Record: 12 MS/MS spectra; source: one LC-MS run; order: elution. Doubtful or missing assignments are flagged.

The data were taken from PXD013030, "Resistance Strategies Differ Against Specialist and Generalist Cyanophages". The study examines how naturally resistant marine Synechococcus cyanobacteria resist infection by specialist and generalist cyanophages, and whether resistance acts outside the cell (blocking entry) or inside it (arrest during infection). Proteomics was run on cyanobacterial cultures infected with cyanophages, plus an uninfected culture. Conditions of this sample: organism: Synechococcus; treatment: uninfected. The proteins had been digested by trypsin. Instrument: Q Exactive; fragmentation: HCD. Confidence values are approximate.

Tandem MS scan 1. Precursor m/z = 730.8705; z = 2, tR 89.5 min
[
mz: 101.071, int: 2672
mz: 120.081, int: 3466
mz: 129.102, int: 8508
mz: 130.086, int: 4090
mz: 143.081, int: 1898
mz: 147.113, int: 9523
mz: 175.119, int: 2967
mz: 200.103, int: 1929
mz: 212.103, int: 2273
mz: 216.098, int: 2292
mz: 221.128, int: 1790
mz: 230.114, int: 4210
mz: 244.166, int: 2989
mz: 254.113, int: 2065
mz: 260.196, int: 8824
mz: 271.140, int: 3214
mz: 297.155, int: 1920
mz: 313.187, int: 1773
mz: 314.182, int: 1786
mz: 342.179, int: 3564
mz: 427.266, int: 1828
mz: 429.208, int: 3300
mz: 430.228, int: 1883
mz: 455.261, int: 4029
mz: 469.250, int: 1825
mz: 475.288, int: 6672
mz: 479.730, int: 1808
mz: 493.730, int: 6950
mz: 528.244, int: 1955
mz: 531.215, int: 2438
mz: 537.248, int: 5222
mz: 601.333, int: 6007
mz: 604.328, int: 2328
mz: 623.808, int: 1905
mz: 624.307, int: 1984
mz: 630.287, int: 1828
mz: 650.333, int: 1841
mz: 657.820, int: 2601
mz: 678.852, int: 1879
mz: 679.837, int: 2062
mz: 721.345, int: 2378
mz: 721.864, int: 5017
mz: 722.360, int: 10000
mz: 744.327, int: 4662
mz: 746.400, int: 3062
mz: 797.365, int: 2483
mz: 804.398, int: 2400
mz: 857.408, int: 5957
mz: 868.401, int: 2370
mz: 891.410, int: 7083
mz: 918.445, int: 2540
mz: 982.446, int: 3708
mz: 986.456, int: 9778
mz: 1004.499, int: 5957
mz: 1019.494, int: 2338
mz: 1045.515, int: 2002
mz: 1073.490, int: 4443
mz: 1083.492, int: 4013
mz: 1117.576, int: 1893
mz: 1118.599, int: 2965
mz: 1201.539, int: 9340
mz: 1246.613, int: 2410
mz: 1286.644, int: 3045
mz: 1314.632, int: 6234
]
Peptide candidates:
1. SD[Carbamidomethyl]RDVNLESQLK 35%
2. [Carbamidomethyl]-SDRDVNLESQLK 30%
Peak annotations for the first candidate: imm(Q) at 101.071, y1-18 at 129.102, y1-17 at 130.086, y1 at 147.113, internal-SQ at 216.098, y2 at 260.196, b7(2+) at 429.208, y4 at 475.288, b8(2+) at 493.730, b9-18(2+) at 528.244, b4 at 531.215, b9(2+) at 537.248, y10(2+) at 601.333, y5 at 604.328, b5 at 630.287, b11(2+) at 657.820, y11-17(2+) at 678.852, p-18(2+) at 721.864, p-17(2+) at 722.360, b6 at 744.327, b7 at 857.408, b8 at 986.456, b9 at 1073.490, b10 at 1201.539, b11 at 1314.632

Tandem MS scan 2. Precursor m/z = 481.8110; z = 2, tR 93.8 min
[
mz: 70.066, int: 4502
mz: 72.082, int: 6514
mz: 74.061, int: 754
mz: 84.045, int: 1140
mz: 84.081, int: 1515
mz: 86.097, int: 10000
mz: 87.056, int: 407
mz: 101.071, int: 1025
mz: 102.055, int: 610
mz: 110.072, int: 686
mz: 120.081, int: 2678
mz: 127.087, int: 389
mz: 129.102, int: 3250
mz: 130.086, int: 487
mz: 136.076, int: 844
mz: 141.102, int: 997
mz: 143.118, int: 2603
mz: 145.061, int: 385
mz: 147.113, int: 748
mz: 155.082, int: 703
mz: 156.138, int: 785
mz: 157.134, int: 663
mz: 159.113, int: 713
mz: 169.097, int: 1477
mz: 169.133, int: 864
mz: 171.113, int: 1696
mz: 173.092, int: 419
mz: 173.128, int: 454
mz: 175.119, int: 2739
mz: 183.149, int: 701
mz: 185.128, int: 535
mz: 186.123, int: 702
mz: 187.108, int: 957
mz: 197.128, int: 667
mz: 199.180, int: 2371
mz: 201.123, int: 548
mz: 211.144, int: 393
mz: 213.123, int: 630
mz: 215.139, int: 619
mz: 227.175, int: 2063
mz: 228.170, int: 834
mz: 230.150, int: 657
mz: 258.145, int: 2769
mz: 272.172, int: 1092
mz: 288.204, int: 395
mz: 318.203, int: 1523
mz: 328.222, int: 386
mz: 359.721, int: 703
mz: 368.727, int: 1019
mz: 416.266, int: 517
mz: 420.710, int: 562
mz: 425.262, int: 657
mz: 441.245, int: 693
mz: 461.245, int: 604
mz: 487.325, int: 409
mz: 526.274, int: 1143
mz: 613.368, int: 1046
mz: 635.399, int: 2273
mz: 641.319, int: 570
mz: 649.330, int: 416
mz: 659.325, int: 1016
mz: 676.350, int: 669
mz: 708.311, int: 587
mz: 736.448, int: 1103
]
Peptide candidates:
1. ILTPIIHR 80%
Peak annotations: imm(P) at 70.066, imm(T) at 74.061, imm(L/I) at 86.097, imm(H) at 110.072, y1 at 175.119, a2 at 199.180, b2 at 227.175, y5(2+) at 318.203, b3 at 328.222, y6-18(2+) at 359.721, y6(2+) at 368.727, y7-18(2+) at 416.266, y3 at 425.262, y5 at 635.399, y6 at 736.448

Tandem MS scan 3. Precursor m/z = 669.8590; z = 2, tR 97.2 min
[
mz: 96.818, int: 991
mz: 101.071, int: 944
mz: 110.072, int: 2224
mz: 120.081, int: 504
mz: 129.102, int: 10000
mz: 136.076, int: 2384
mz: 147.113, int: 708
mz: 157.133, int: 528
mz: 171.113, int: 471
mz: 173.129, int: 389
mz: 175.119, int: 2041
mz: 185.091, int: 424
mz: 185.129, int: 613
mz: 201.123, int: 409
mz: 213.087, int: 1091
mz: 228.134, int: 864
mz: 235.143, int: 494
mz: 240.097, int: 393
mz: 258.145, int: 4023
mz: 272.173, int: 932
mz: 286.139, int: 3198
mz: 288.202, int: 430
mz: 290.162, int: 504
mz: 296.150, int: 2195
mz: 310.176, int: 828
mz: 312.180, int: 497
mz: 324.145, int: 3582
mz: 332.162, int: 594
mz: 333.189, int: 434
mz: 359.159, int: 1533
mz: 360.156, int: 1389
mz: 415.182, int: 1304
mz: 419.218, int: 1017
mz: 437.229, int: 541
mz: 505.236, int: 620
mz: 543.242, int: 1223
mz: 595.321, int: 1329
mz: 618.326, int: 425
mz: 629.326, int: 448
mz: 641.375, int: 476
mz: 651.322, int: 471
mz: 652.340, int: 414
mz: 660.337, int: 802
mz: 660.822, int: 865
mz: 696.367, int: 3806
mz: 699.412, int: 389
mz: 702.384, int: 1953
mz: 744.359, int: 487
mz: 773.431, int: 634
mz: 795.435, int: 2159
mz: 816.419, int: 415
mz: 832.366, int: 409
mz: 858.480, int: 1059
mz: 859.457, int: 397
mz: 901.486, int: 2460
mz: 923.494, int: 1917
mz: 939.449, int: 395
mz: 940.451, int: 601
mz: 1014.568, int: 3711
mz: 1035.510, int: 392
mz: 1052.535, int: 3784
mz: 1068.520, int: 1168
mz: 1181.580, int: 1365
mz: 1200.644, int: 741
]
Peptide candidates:
1. HWLGAAGGGVVGTR as its M+1 isotope 99%
Elemental formula: C59H92N20O16
Share of listed intensity explained: 31%
Peak annotations: imm(H) at 110.072, y1 at 175.119, internal-VGT at 258.145, a2 at 296.150, b2 at 324.145, y3 at 333.189, b3-18 at 419.218, b3 at 437.229, y8 at 702.384, y9 at 773.431, y11 at 901.486, y12 at 1014.568, y13 at 1200.644

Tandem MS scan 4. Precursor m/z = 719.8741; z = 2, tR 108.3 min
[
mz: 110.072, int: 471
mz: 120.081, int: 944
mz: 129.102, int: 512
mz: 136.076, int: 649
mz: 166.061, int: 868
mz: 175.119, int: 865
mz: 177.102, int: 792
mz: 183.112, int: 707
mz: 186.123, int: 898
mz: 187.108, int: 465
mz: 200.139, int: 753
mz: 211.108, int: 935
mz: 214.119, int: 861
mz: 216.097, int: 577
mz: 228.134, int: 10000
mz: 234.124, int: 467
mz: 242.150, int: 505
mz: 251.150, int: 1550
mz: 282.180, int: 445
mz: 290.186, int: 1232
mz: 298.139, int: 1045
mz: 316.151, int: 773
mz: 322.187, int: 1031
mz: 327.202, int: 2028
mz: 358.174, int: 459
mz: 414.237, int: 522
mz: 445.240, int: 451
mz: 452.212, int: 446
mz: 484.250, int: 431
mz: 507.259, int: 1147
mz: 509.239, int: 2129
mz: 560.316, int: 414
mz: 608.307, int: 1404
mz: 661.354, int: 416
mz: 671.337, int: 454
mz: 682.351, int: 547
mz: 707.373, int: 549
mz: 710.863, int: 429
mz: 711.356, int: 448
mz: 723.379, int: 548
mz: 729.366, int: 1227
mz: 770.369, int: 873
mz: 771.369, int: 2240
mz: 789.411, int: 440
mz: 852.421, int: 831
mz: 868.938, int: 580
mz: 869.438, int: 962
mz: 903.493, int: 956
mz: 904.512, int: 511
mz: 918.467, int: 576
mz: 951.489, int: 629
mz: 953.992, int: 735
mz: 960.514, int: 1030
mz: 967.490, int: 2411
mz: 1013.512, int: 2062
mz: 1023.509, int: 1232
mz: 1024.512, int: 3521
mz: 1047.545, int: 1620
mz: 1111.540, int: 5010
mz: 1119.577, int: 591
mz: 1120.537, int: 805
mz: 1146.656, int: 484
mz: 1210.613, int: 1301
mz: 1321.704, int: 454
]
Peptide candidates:
1. INVSGPVYVGGM[Oxidation]TK as its M+1 isotope 99%
Elemental formula: C63H104N16O20S
Share of listed intensity explained: 60%
Peak annotations: y1-18 at 129.102, imm(Y) at 136.076, internal-NV-28 at 186.123, internal-VS at 187.108, a2 at 200.139, b2-17 at 211.108, internal-NV at 214.119, b2 at 228.134, b3 at 327.202, internal-NVSG at 358.174, b4 at 414.237, y5-64 at 445.240, y4 at 452.212, y9(2+) at 484.250, y5 at 509.239, y6 at 608.307, y7-64 at 707.373, p-17(2+) at 710.863, y7 at 771.369, y8-18 at 852.421, y9-64 at 903.493, y10-64 at 960.514, y9 at 967.490, y10 at 1024.512, y11-64 at 1047.545, y11 at 1111.540, y12 at 1210.613

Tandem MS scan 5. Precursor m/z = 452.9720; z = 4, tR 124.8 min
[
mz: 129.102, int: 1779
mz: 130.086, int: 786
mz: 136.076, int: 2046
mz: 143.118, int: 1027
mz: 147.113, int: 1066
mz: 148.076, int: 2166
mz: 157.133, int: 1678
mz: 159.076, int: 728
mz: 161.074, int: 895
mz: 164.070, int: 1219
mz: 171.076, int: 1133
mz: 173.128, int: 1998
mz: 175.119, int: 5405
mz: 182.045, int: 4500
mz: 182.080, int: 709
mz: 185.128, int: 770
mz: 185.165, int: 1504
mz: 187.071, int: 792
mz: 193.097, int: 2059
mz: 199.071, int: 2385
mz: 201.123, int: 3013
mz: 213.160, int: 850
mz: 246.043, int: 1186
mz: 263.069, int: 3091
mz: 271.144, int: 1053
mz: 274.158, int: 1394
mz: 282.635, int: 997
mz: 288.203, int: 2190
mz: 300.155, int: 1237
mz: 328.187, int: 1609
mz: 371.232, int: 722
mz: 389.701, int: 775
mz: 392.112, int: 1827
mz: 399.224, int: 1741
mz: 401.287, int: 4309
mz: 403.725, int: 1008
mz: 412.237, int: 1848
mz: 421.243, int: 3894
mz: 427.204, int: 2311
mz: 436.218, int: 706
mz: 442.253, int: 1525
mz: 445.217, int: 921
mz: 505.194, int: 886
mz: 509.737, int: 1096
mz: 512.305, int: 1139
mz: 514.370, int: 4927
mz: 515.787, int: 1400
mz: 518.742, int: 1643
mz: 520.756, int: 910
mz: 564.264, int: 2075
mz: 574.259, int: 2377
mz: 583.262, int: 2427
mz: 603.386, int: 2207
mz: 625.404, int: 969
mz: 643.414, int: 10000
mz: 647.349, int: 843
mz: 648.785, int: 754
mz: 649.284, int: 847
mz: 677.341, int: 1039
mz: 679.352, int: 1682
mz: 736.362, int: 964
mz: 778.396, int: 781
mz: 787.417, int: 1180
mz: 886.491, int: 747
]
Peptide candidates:
1. LVDALMEEETLHHDR as its M+1 isotope 99%
Elemental formula: C76H122N22O27S
Share of listed intensity explained: 28%
Peak annotations: y1 at 175.119, a2 at 185.165, b2 at 213.160, y4(2+) at 282.635, internal-DAL at 300.155, b3 at 328.187, a4 at 371.232, y6(2+) at 389.701, b4 at 399.224, y3 at 427.204, y7-18(2+) at 445.217, y8-18(2+) at 509.737, b5 at 512.305, y8(2+) at 518.742, y4 at 564.264, y9-18(2+) at 574.259, y9(2+) at 583.262, y10(2+) at 648.785, y10(2+) 13C at 649.284, y5 at 677.341, y6 at 778.396

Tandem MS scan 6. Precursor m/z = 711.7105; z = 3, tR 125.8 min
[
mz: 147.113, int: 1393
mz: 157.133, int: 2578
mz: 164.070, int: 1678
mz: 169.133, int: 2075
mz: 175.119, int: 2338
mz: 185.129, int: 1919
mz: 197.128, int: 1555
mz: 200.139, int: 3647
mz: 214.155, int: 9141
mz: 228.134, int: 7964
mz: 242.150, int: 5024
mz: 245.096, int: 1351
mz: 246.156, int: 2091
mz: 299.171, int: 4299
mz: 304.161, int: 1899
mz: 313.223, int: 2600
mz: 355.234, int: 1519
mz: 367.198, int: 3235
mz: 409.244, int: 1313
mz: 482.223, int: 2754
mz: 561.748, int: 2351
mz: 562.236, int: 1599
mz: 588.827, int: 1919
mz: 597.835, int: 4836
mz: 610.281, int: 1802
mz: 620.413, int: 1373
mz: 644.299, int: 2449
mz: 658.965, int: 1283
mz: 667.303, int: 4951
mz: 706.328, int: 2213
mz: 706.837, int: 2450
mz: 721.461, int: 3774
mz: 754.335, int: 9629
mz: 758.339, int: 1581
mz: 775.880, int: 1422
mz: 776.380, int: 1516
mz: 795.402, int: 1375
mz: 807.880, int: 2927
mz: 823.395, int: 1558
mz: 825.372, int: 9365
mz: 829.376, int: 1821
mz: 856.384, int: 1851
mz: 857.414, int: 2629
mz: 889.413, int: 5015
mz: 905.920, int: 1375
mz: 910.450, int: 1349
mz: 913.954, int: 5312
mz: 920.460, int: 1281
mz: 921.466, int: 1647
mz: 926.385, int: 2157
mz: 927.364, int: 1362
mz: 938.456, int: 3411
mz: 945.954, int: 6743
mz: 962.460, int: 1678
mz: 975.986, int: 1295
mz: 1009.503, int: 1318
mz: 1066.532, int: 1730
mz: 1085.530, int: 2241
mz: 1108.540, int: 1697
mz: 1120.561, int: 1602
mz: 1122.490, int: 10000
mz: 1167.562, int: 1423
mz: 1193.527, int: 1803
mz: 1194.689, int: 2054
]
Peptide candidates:
1. KALPPLTPM[Oxidation]TGALASGGAN[Deamidated]GYK as its M+1 isotope 35%
Peak annotations: y1 at 147.113, b4-17(2+) at 197.128, b2 at 200.139, internal-GAL at 242.150, b3 at 313.223, y3 at 367.198, internal-PPLT at 409.244, y4 at 482.223, b12-18(2+) at 588.827, b12(2+) at 597.835, y6 at 610.281, b6 at 620.413, y7 at 667.303, y15(2+) at 706.328, b7 at 721.461, y8 at 754.335, y9 at 825.372, y19(2+) at 910.450, y10 at 938.456, y11 at 1009.503, y13 at 1167.562

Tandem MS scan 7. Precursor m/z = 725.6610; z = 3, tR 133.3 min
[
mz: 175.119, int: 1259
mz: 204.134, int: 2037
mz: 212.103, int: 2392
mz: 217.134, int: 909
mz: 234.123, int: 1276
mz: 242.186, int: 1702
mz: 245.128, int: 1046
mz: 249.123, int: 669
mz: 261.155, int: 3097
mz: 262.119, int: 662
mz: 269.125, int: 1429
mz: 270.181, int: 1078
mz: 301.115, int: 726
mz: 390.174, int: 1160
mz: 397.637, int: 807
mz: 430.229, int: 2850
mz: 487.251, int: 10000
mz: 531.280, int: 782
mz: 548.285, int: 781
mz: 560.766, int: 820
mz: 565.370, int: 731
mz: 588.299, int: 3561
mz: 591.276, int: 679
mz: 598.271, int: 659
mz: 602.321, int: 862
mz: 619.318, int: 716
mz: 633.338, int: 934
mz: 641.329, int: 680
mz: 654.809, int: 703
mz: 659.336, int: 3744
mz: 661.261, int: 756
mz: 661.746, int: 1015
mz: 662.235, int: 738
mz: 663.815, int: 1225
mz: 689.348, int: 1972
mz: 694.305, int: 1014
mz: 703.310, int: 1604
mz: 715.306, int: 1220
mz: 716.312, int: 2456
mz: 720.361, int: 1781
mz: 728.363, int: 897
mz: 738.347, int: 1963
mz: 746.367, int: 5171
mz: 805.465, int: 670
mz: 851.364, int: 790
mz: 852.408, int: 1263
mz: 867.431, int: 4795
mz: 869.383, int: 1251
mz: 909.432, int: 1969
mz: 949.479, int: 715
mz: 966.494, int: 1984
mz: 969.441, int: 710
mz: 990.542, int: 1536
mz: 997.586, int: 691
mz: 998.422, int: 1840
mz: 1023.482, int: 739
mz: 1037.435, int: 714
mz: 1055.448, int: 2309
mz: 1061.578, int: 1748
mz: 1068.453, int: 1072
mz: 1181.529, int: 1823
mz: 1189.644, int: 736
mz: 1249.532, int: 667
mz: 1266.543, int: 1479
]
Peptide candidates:
1. FPYTTQMEGPNYSATPEGK[Carbamidomethyl] 65%
2. FPYTTQMEGPNYSATPE[Carbamidomethyl]GK 5%
Peak annotations for the first candidate: y1 at 204.134, internal-PN at 212.103, a2 at 217.134, b2 at 245.128, y2 at 261.155, internal-GPN at 269.125, y4 at 487.251, y10(2+) at 560.766, y5 at 588.299, internal-PYTTQ at 591.276, y6-18 at 641.329, y6 at 659.336, y7-18 at 728.363, b6 at 738.347, y7 at 746.367, b7 at 869.383, y8 at 909.432, b8 at 998.422, y9 at 1023.482, b9-18 at 1037.435, b9 at 1055.448, b11 at 1266.543

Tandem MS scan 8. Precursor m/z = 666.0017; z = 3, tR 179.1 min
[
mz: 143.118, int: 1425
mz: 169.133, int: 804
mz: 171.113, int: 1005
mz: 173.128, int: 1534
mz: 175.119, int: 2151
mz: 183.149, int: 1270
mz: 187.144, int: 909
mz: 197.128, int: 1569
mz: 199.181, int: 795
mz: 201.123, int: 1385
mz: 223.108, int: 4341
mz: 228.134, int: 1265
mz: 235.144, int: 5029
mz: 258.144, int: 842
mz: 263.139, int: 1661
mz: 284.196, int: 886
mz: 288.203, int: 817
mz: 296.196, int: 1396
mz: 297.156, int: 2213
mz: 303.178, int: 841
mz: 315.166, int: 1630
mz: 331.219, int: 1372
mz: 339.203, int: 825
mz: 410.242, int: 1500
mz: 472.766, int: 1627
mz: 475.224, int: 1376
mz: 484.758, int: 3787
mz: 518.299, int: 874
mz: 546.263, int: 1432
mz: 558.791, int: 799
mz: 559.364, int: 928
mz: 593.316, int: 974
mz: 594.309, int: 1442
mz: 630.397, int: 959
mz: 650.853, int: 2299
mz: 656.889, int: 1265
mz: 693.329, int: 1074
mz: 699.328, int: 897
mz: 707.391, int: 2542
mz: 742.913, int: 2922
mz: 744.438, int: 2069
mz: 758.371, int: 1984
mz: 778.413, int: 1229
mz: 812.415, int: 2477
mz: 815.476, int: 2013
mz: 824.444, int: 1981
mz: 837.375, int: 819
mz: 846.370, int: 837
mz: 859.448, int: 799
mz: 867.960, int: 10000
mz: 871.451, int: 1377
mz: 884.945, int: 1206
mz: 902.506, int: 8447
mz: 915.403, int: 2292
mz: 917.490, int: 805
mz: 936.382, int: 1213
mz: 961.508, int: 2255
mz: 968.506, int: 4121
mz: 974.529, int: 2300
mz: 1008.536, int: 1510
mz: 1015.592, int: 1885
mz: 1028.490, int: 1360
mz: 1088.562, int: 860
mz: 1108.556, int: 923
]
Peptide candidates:
1. LKAENN[Deamidated]DELPLDFTFTK 35%
2. LKAEN[Deamidated]NDELPLDFTFTK 30%
Peak annotations for the first candidate: b3-17 at 296.196, y8(2+) at 484.758, y6 at 758.371, y7 at 871.451, b8 at 915.403, y8 at 968.506, b9 at 1028.490

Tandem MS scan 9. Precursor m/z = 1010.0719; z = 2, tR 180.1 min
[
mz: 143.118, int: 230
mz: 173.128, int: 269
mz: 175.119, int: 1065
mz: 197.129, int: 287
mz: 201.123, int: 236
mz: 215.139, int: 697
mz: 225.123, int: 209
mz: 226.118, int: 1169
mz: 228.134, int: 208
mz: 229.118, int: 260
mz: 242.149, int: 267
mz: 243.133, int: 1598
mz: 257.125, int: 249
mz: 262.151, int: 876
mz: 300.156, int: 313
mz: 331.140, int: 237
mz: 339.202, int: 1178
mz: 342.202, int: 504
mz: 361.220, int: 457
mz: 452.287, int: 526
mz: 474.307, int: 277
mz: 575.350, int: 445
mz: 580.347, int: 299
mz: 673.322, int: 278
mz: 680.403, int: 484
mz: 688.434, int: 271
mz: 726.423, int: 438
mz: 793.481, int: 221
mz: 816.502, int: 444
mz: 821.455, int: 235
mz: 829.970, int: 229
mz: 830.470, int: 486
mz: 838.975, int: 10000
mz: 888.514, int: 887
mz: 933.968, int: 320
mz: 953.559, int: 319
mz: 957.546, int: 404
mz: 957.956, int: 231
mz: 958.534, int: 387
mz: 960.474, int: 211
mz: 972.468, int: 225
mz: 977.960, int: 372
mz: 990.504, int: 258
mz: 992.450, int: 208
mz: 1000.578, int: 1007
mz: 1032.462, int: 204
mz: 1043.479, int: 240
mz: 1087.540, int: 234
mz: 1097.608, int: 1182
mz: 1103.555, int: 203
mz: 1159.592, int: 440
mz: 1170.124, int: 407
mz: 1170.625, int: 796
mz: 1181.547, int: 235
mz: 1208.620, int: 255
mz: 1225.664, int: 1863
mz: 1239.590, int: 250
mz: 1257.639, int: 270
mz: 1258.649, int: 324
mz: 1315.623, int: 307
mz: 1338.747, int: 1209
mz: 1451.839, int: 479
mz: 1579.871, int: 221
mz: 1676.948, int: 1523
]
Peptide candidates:
1. ELVPQLIQSGHQLTLVSR as its M+1 isotope 99%
Elemental formula: C89H152N26O27
Share of listed intensity explained: 76%
Peak annotations: y1 at 175.119, internal-VP at 197.129, a2 at 215.139, b2-18 at 225.123, internal-PQ at 226.118, internal-QL at 242.149, b2 at 243.133, y2 at 262.151, internal-PQL at 339.202, b3 at 342.202, y3 at 361.220, internal-PQLI at 452.287, y4 at 474.307, y5 at 575.350, internal-PQLIQ at 580.347, b6 at 680.403, y6 at 688.434, y13(2+) at 726.423, b7 at 793.481, y7 at 816.502, y15-18(2+) at 829.970, y15-17(2+) at 830.470, y15(2+) at 838.975, y16(2+) at 888.514, y8 at 953.559, p-18(2+) at 1000.578, y10 at 1097.608, y11 at 1225.664, y12 at 1338.747, y13 at 1451.839, y15 at 1676.948

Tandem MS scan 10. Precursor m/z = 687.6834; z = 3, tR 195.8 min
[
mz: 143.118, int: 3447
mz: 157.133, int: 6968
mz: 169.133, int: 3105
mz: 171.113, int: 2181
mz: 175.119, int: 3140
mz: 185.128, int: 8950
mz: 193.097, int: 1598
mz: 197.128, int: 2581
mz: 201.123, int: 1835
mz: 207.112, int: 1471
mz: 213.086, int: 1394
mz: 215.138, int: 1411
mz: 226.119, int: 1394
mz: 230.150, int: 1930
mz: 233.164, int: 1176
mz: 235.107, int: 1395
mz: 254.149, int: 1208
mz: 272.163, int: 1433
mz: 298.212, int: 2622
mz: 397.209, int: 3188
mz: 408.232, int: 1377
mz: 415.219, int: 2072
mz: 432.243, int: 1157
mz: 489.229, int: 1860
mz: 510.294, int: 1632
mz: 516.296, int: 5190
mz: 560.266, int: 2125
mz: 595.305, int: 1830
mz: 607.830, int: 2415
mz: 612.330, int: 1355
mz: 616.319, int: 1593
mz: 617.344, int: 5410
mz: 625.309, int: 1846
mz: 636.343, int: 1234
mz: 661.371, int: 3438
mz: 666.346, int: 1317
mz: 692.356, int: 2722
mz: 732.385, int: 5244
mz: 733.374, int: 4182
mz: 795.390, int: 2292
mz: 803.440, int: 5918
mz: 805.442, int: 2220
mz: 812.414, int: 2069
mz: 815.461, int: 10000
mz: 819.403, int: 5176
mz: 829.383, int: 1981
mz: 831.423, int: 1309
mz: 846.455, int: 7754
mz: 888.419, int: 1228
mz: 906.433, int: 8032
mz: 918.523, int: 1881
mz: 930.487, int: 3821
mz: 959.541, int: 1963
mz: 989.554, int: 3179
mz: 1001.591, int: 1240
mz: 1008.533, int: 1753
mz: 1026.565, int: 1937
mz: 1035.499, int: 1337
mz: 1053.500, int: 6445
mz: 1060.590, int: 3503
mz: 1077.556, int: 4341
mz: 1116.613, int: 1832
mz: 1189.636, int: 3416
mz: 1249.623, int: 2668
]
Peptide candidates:
1. GIVN[Deamidated]NLAEPVFSSDTPMIR 80%
2. GIVNN[Deamidated]LAEPVFSSDTPMIR 20%
Peak annotations for the first candidate: a2 at 143.118, b2 at 171.113, y1 at 175.119, internal-AEPV at 397.209, y4 at 516.296, b6-17 at 595.305, b6 at 612.330, y5 at 617.344, y11(2+) at 625.309, b7-17 at 666.346, b8-17 at 795.390, b8 at 812.414, y7 at 819.403, y8-18 at 888.419, y8 at 906.433, b10 at 1008.533, y9-18 at 1035.499, y9 at 1053.500, y11 at 1249.623

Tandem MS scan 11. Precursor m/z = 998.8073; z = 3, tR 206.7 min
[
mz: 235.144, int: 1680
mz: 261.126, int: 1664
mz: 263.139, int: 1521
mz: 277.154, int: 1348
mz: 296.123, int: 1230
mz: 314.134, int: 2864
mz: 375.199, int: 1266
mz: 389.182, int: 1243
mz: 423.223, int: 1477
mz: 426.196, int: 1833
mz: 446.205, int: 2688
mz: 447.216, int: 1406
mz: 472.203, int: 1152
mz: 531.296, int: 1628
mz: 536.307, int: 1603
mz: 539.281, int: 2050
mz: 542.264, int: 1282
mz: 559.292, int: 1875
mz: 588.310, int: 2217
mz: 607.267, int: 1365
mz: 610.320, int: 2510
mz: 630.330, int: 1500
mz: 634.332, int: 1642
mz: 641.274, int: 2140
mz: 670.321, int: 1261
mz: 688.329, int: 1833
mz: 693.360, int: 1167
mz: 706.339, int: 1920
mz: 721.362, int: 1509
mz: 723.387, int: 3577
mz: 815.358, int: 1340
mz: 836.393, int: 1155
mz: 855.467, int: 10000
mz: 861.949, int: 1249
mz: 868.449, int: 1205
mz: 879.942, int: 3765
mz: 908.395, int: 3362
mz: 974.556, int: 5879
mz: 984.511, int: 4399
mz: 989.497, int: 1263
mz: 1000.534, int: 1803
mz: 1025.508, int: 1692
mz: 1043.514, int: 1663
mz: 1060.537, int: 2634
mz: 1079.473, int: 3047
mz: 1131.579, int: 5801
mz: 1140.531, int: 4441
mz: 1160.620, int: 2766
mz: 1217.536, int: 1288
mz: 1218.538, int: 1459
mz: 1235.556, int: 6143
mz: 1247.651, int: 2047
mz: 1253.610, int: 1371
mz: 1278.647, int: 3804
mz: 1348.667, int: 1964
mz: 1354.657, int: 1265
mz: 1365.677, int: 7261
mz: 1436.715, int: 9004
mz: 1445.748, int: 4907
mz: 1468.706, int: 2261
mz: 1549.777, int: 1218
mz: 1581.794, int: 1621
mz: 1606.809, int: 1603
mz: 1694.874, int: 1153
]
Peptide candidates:
1. YVASADVSDPETPTDPTSGEPLEVLFEK as its M+1 isotope 90%
Elemental formula: C132H201N29O50
Share of listed intensity explained: 31%
Peak annotations: a2 at 235.144, b2 at 263.139, internal-PTD-18 at 296.123, internal-PTD at 314.134, y3 at 423.223, internal-PTSGE at 472.203, y4 at 536.307, b6 at 607.267, internal-PETPTD at 641.274, b7-18 at 688.329, b7 at 706.339, y13(2+) at 723.387, y16(2+) at 879.942, b9 at 908.395, y8 at 974.556, y19(2+) at 1043.514, y10 at 1160.620, b12-18 at 1217.536, b12-18 13C at 1218.538, y11 at 1247.651, y13 at 1445.748

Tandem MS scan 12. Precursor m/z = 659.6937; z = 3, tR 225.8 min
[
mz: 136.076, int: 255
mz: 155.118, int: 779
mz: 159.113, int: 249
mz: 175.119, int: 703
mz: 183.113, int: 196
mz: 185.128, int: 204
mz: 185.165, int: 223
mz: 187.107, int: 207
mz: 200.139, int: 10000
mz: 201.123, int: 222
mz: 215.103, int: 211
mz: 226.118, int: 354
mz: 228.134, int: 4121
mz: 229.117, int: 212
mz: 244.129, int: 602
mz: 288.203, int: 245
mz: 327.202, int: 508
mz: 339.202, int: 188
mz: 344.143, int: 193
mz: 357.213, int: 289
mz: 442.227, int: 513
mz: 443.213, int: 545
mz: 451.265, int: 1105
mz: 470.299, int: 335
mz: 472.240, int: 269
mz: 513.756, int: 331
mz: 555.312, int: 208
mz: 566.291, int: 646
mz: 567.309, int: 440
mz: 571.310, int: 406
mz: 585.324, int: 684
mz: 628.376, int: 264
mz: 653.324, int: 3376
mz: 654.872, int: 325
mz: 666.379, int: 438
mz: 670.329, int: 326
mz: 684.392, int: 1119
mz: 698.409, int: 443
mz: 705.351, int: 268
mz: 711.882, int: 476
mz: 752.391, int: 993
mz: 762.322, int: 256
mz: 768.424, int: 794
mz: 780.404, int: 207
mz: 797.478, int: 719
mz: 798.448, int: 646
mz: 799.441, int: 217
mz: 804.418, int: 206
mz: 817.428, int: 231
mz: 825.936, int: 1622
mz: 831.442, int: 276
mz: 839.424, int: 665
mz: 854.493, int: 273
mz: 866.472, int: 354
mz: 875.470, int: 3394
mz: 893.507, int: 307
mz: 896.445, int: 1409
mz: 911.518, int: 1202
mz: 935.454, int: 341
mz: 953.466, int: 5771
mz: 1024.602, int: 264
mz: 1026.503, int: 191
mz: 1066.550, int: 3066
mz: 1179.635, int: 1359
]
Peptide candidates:
1. [Carbamidomethyl]-GLVDLDKLLGGSVSDYIR 70%
Peak annotations: imm(Y) at 136.076, internal-SV-28 at 159.113, y1 at 175.119, internal-SV at 187.107, a2 at 200.139, internal-DL-28 at 201.123, internal-VD at 215.103, b2 at 228.134, internal-DL at 229.117, internal-DK at 244.129, y2 at 288.203, b3 at 327.202, internal-DLD at 344.143, internal-LDK at 357.213, b4 at 442.227, internal-VDLD at 443.213, y3 at 451.265, internal-LDKL at 470.299, internal-DLDK at 472.240, b5 at 555.312, y4 at 566.291, y5 at 653.324, y13(2+) at 711.882, y6 at 752.391, y14(2+) at 768.424, y15-17(2+) at 817.428, y15(2+) at 825.936, y7 at 839.424, y16-18(2+) at 866.472, y16(2+) at 875.470, b8-18 at 893.507, y8 at 896.445, b8 at 911.518, y9-18 at 935.454, y9 at 953.466, b9 at 1024.602, y10 at 1066.550, y11 at 1179.635